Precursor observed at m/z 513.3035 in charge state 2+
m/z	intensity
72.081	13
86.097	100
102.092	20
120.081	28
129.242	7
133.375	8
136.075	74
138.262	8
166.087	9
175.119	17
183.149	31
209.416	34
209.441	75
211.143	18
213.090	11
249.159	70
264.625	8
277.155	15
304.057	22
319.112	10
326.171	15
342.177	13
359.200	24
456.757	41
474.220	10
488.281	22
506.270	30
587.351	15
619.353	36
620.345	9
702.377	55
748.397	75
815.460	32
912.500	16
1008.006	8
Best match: LPLDVALER
Match confidence: near certain
Runners-up: none in contention
PTMs: none
Chemical formula: C46H80N12O14
Bond coverage: 6 of 8
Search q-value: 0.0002
Protein's organism: Toxoplasma gondii
Order taken from the database: A6-E8
Peak identities: 86.097: imm L/I, 702.377: y(6), 456.757: y(8)(2+), 815.460: y(7), 183.149: a(2), 488.281: y(4), 211.143: b(2), 175.119: y(1), 912.500: y(8), 326.171: internal-PLD, 587.351: y(5), 72.081: imm V

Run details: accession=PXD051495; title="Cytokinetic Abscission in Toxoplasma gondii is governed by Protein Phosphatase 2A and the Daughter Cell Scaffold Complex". Species of origin: Toxoplasma gondii. The study characterizes a predicted protein phosphatase 2A complex (PP2A-2) and Daughter Cell Scaffold proteins needed for cytokinetic abscission in Toxoplasma gondii tachyzoites. Co-immunoprecipitation of epitope-tagged PP2A-A2 (myc) and PP2A-C2 (Ty) from conditional knockdown strains, with the parental DiCre strain as control, was analysed by mass spectrometry to find interacting partners, in one biological replicate; the soluble input fraction was also analysed. Parasite lysates immunoprecipitated with anti-Ty or anti-myc on protein A beads; iST kit (IP) or urea/trypsin in-solution digestion (input); nanoLC C18 90 min gradient, Q Exactive HF, data-dependent HCD. Cleavage enzyme: trypsin. Which instrument? Q Exactive HF.